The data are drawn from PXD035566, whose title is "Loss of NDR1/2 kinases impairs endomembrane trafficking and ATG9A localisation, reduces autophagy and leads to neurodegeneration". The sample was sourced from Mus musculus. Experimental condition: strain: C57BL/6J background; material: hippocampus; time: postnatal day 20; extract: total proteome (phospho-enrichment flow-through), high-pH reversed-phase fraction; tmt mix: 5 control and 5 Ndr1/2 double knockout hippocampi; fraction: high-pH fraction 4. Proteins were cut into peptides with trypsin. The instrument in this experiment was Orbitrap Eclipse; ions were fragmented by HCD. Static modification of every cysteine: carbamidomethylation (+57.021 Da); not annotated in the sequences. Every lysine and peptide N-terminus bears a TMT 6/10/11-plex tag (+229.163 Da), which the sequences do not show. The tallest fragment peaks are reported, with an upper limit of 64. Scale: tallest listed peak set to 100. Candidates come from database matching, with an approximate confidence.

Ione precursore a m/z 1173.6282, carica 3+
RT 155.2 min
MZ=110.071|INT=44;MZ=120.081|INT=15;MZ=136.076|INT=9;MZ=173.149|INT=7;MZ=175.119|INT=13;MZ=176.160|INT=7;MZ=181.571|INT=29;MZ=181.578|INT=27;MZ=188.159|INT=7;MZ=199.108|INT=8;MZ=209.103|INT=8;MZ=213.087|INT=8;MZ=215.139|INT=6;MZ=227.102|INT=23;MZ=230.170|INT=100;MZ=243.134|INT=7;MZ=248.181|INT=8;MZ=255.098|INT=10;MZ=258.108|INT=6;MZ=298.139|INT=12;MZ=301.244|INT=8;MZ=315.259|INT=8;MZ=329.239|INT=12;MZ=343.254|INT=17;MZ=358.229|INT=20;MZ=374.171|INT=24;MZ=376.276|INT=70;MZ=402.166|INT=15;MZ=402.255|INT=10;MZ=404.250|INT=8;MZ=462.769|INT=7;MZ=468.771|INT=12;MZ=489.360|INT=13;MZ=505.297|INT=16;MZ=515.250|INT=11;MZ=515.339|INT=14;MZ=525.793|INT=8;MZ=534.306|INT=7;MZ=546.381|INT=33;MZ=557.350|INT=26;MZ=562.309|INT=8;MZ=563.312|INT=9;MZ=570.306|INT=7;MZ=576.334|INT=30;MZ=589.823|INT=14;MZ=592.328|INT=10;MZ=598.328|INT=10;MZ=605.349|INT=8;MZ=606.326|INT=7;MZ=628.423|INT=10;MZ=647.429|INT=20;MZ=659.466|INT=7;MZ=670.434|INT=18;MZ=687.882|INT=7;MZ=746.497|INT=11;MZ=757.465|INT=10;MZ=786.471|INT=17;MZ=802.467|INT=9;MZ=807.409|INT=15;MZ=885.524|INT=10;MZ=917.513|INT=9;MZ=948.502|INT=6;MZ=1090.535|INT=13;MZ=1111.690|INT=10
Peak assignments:
175.119	y1 +R
329.239	b1 +V
557.350	b3 +LD
670.434	b4 +L
404.250	b5++ +H
468.771	b6++ +E
525.793	b7++ +N
589.823	b8++ +Q
687.882	b10-H2O++
301.244	a1
110.071	immonium H
230.170	intact tag
Best hit: VLDLHENQLTALPDDM[Oxidation]GQLTVLQVLNVER - 0.90
Formula: C150[13C]4H257N40[15N]O50S
Monoisotopic mass: 3517.8653 Da
Intensity explained: 28%
Bond coverage: 8 of 28
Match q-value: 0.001
Observed mass: 3517.863 Da
Order not fixed by the main ion series: L2-D3, L9-E28